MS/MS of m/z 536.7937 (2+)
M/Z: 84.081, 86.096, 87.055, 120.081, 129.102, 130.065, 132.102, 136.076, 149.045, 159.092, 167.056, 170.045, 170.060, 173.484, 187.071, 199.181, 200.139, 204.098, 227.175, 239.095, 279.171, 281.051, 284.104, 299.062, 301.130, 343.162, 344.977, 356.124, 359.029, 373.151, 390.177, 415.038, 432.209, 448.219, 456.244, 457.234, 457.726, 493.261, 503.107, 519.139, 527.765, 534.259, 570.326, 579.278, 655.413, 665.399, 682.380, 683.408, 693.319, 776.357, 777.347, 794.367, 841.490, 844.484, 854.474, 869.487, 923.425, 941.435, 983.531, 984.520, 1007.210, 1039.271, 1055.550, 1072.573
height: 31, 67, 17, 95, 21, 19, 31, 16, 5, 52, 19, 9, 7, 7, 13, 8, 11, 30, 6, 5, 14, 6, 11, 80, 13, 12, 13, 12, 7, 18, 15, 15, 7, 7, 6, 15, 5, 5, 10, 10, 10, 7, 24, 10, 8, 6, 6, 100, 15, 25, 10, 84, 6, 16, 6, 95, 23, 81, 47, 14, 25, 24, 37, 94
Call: KVNDLLWNA
Chance of being right: 99%
Modifications: none
Molecular formula: C49H77N13O14
Monoisotopic mass: 1071.5713 Da
Error: +1.4 ppm
Cleavages seen: 4 of 8
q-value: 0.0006
From protein: Elongator complex protein 1 (ELP1, O95163)
Protein positions: 288-296
Neutral mass: 1071.573 Da
Order taken from the database: K1-L5
Matched peaks:
- imm K-NH3, 84.08
- imm L/I, 86.10
- imm N, 87.06
- imm W, 159.09
- y2-NH3, 187.07
- y2, 204.10
- int(NDL), 343.16
- y3-NH3, 373.15
- y3, 390.18
- int(NDLL), 456.24
- b5, 570.33
- a6, 655.41
- b6-H2O, 665.40
- b6, 683.41
- a7, 841.49
- b7, 869.49
- b8, 983.53
- prec, 1072.57
Apparently also in the isolation window: KTSDFNTFL/2 at m/z 536.77, with y1 132.10, y2 279.17, b4 432.21, b5 579.28, b6 693.32, b7 794.37, b8 941.44

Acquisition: Sample origin: Homo sapiens. Sample conditions: run type: fraction series; strain: SK-N-MC expressing HLA-A*02:01; material: cells; health: Ewing sarcoma; treatment: untreated; extract: HLA class I peptides (bb7.2 immunoprecipitation); fraction: 4. The peptides were measured without protease digestion. Tandem mass spectra were obtained on Orbitrap Fusion.